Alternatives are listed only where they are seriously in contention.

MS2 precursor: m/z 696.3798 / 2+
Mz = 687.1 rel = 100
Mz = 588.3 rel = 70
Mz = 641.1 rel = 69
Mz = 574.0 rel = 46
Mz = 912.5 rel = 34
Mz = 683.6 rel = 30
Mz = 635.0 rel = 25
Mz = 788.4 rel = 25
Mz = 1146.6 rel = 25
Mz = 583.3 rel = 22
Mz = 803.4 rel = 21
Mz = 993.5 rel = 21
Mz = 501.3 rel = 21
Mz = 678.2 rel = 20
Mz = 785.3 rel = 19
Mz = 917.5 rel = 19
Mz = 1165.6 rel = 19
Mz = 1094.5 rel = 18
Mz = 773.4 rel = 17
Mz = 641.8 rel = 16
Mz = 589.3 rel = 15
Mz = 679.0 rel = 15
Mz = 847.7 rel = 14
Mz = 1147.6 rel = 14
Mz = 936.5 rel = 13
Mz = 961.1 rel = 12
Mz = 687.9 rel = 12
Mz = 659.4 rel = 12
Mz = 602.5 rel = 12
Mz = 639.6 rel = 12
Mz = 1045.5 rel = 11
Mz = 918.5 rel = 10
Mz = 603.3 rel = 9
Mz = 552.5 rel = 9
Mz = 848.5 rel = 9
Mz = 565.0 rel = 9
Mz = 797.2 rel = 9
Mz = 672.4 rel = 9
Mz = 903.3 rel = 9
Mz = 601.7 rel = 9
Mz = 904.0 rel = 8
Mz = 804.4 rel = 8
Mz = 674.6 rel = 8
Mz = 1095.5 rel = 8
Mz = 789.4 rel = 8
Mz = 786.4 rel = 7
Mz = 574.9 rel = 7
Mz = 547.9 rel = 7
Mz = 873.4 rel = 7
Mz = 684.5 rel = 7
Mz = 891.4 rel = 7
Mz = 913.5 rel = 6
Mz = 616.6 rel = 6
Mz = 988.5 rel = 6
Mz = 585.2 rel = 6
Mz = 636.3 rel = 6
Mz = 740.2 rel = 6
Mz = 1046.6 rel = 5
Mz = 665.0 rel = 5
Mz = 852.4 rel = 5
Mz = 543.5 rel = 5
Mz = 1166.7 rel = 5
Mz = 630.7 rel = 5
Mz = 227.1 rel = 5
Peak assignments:
| m/z | ion |
|---|---|
| 501.3 | y5 |
| 659.4 | y7 |
| 773.4 | y8 |
| 936.5 | y9 |
| 993.5 | y10 |
| 1094.5 | y11 |
| 547.9 | y11²⁺ |
| 1165.6 | y12 |
| 583.3 | y12²⁺ |
| 227.1 | b2 |
| 891.4 | b9 |
| 988.5 | b10 |
| 585.2 | y6-NH3 |
| 873.4 | b9-H2O |
| 687.1 | p-H2O²⁺ |
| 1095.5 | y11 13C |
| 1166.7 | y12 13C |
Interpretation: ILATGYNGTPSGIK
Est. probability: 99%
Modifications: none | Elemental formula: C62H102N16O20 | Calculated mass: 1390.7456 Da | Precursor mass error: -0.4 ppm | Cleavages seen: 8 of 13 | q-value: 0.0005 | Neutral mass: 1390.745 Da | Residues the ladder does not order: G8-T9, S11-K14

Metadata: Experimental condition: run type: fraction series; organism: Methanosaeta and Candidatus Velamenicoccus archaeovorus (enrichment culture); material: cells; medium: methanogenic medium with limonene as carbon source; extract: 10 000 S pellet (10kS cells); fraction: gel slice 10. Protein digestion was performed with trypsin. Fragmentation: CID; instrument: LTQ Orbitrap Velos. Fragment m/z values are accurate only to about 0.5.